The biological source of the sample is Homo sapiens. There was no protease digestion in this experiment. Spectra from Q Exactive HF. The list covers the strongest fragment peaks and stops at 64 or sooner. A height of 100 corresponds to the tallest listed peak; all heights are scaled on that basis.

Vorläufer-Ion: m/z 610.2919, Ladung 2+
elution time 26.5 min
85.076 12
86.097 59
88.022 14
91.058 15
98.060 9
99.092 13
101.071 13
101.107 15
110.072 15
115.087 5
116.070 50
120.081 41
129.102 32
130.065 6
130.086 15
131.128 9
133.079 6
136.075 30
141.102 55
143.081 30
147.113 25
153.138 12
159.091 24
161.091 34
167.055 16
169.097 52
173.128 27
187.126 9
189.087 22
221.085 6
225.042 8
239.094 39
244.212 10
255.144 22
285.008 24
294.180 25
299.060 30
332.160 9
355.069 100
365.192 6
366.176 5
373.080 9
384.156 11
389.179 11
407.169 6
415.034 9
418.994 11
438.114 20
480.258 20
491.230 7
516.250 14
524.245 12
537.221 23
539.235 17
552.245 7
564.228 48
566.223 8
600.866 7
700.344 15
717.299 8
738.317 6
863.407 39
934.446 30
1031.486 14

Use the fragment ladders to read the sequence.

Precursor: m/z 610.2919; charge: 2+; neutral mass: 1218.569 Da.

Here is the y series, read from the C-terminus and starting from water plus a proton (19.018):
y1 147.113: +128.095 = K
y2 294.180: +147.067 = F
y3 480.258: +186.078 = W
y5 700.344: +220.086 = a gap that may be G + Y (this step gives no order)
y6 863.407: +163.063 = Y
y7 934.446: +71.039 = A
y8 1031.486: +97.040 = P
Intact peptide (MH+) less the final y ion: 188.09 = a gap that may be S + T (this step gives no order)

Together the steps give <gap 188.09>PAY<gap 220.086>WFK, with each open stretch written as its mass.

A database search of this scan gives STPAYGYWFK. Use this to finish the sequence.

Gap 188.09 -> ST (188.080)
Gap 220.086 -> GY (220.085)
Whole peptide: calculated 1218.571 Da, measured 1218.569.

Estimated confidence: confident, 99%
What each peak is: 101.107 [immonium K] | 120.081 [immonium F] | 129.102 [y1-H2O] | 130.086 [y1-NH3] | 136.075 [immonium Y] | 147.113 [y1] | 159.091 [immonium W] | 161.091 [a2] | 189.087 [b2] | 294.180 [y2] | 332.160 [int(PAY)] | 384.156 [int(YGY)] | 389.179 [int(PAYG)] | 407.169 [int(GYW)] | 480.258 [y3] | 516.250 [y8^2] | 552.245 [int(PAYGY)] | 700.344 [y5] | 863.407 [y6] | 934.446 [y7] | 1031.486 [y8]